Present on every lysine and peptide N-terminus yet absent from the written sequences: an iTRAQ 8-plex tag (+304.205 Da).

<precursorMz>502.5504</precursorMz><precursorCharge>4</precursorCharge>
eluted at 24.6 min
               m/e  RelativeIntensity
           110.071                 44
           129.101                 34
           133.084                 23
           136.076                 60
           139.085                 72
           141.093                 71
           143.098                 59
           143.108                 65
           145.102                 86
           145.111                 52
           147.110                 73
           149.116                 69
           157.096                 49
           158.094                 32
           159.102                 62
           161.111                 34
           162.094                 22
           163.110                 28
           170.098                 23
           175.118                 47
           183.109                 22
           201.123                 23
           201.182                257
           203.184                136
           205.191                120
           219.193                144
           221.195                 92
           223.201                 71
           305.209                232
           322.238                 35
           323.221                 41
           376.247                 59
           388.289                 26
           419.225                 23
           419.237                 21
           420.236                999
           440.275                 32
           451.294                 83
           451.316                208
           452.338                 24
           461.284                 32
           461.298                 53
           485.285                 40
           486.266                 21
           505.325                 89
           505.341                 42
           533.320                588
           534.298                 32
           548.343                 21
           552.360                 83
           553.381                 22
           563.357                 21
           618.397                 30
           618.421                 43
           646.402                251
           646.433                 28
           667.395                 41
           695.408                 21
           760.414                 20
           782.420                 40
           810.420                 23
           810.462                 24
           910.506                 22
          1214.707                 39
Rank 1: DLLFKDDTK
How sure: 99%
Other contenders: nothing close
Modifications: only the fixed ones
Error: -4.5 ppm
Matched intensity: 50%
Backbone bonds with an ion: 8 of 8
Protein: Serotransferrin (TF, A0ABI7XZV6)
Position in protein: 657-665
Measured neutral mass: 2006.172 Da
Stretches of unproven order: none
Fragment ions: y1 (451.32), y2 (552.36), y3 (667.40), y4 (782.42), y5 (1214.71), b1 (420.24), b2 (533.32), b3 (646.40), a2 (505.33), a3 (618.42), internal FKDD (810.42), intact tag (305.21)

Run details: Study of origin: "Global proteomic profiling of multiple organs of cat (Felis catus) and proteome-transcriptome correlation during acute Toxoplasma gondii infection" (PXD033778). The sample under study is from Felis catus. Conditions of this sample: time: 7 days post-infection. Digestion: trypsin. Spectra from TripleTOF 5600.